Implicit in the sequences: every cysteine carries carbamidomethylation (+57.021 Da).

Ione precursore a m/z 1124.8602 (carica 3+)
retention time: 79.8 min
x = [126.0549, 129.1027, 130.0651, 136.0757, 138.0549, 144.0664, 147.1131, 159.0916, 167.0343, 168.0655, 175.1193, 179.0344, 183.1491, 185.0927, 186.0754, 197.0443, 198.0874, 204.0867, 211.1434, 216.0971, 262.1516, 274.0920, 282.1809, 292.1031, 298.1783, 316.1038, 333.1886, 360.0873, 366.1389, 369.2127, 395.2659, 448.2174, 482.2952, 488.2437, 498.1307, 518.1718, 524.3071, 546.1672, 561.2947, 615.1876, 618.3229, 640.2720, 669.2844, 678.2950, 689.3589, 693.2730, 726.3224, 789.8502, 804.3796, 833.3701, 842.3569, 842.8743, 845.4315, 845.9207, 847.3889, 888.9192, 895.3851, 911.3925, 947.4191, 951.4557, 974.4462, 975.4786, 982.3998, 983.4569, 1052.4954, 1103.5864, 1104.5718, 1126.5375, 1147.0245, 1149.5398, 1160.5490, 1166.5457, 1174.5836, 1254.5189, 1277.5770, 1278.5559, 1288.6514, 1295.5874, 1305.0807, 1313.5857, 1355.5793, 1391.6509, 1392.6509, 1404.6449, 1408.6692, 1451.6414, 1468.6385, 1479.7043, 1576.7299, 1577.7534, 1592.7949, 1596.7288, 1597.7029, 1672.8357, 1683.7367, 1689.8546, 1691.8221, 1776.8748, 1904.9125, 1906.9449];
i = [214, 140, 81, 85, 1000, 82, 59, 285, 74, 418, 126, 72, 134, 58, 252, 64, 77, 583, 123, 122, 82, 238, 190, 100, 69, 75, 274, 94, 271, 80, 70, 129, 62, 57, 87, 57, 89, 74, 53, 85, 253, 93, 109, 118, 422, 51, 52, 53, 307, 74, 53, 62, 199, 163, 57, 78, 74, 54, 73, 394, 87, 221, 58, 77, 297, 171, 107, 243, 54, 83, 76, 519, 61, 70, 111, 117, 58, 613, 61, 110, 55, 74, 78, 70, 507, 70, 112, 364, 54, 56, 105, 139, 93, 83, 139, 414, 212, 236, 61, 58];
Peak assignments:
| m/z | ion |
|---|---|
| 175.1193 | y1 |
| 262.1516 | y2 |
| 333.1886 | y3 |
| 448.2174 | y4 |
| 561.2947 | y5 |
| 618.3229 | y6 |
| 689.3589 | y7 |
| 804.3796 | y8 |
| 951.4557 | y9 |
| 1052.4954 | y10 |
| 1166.5457 | y11 |
| 1295.5874 | y12 |
| 1408.6692 | y13 |
| 1479.7043 | y14 |
| 1592.7949 | y15 |
| 1689.8546 | y16 |
| 845.4315 | y16++ |
| 1776.8748 | y17 |
| 1904.9125 | y18 |
| 693.2730 | b6 |
| 982.3998 | b9 |
| 1254.5189 | b12 |
| 1355.5793 | b13 |
| 678.2950 | b13++ |
| 1468.6385 | b14 |
| 1596.7288 | b15 |
| 1683.7367 | b16 |
| 842.3569 | b16++ |
| 947.4191 | b18++ |
| 216.0971 | y4-NH3++ |
| 1149.5398 | y11-NH3 |
| 1277.5770 | y12-H2O |
| 1278.5559 | y12-NH3 |
| 1391.6509 | y13-NH3 |
| 1672.8357 | y16-NH3 |
| 669.2844 | b13-H2O++ |
| 1404.6449 | b14-CH4SO |
| 1451.6414 | b14-NH3 |
| 726.3224 | b14-NH3++ |
| 789.8502 | b15-H2O++ |
| 833.3701 | b16-H2O++ |
| 974.4462 | b19-NH3++ |
| 183.1491 | int PL-CO |
| 185.0927 | int SP |
| 211.1434 | int PL |
| 282.1809 | int PLA |
| 298.1783 | int SPL |
| 369.2127 | int SPLA |
| 395.2659 | int PLAL |
| 524.3071 | int PLALE |
| 1392.6509 | y13-NH3 isotope |
Potential peptides:
* MNKDGM(+15.99)TTSGTNTLQSPLALENTFDAGLDASR, probability 0.50
* M(+15.99)NKDGMTTSGTNTLQSPLALENTFDAGLDASR, probability 0.45
The site of the modification is ambiguous.
Measured neutral mass: 3371.559 Da

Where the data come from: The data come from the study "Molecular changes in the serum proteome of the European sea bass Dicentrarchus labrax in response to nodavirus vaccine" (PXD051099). Source organism: Dicentrarchus labrax. Cleavage enzyme: trypsin. Run on Orbitrap Exploris 480.